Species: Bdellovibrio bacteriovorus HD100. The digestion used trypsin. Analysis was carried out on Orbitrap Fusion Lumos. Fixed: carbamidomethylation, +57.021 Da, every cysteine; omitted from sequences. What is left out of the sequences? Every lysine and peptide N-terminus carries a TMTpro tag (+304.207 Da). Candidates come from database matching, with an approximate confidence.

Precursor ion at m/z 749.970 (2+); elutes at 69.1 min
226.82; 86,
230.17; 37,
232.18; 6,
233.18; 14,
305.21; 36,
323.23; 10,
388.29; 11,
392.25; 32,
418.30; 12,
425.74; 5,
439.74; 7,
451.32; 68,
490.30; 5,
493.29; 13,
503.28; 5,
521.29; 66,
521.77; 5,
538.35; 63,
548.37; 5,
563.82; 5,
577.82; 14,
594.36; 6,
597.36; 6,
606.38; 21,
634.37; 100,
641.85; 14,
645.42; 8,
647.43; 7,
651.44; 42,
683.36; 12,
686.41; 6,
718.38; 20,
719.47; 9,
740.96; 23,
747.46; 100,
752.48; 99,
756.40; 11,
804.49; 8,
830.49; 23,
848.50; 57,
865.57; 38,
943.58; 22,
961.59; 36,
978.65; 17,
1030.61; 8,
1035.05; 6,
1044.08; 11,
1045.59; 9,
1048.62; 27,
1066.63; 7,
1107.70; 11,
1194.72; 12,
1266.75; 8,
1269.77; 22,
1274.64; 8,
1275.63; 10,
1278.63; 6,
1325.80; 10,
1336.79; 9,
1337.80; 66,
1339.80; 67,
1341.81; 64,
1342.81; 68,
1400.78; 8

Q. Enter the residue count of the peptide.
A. Length: 8 residues.

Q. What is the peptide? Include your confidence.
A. SELITLSK (confidence 99%)

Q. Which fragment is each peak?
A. 451.32 is y1; 538.35 is y2; 651.44 is y3; 752.48 is y4; 865.57 is y5; 978.65 is y6; 1107.70 is y7; 392.25 is b1; 521.29 is b2; 634.37 is b3; 747.46 is b4; 848.50 is b5; 961.59 is b6; 1048.62 is b7; 503.28 is b2-18; 830.49 is b5-18; 943.58 is b6-18; 1030.61 is b7-18; 493.29 is a2; 606.38 is a3; 719.47 is a4; 740.96 is precursor-18^2; 305.21 is whole tag

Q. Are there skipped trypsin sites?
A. The peptide contains none.